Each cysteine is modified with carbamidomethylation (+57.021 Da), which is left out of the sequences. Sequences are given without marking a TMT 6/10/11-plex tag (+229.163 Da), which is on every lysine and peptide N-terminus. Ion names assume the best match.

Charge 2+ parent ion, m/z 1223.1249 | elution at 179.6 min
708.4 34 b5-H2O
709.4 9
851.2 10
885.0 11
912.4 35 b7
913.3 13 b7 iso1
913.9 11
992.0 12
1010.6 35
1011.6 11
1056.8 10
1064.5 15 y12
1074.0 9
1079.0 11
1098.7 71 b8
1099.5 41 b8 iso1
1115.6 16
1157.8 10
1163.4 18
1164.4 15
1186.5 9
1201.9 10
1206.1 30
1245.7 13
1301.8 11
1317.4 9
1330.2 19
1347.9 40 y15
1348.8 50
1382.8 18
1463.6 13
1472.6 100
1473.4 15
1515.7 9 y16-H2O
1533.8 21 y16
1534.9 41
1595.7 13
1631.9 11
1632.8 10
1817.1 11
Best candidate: VNPDASVWPSVGGVWAFGGVSGA
Reliability: 90%
Monoisotopic mass: 2444.2327 Da; Matched intensity: 33%; Protein match: dihydropyrimidine dehydrogenase (NADP(+)) (PAPYR_2780, A0ABQ8UP25)

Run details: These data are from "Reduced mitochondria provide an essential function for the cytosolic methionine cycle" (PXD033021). The sample comes from Paratrimastix pyriformis. Conditions of this sample: material: cells; tmt channels: differential centrifugation subcellular fractions (LOPIT). For digestion, trypsin was used. The mass spectrometer used was Orbitrap Fusion, with CID as the fragmentation method. Fragment tolerance: 0.5 m/z.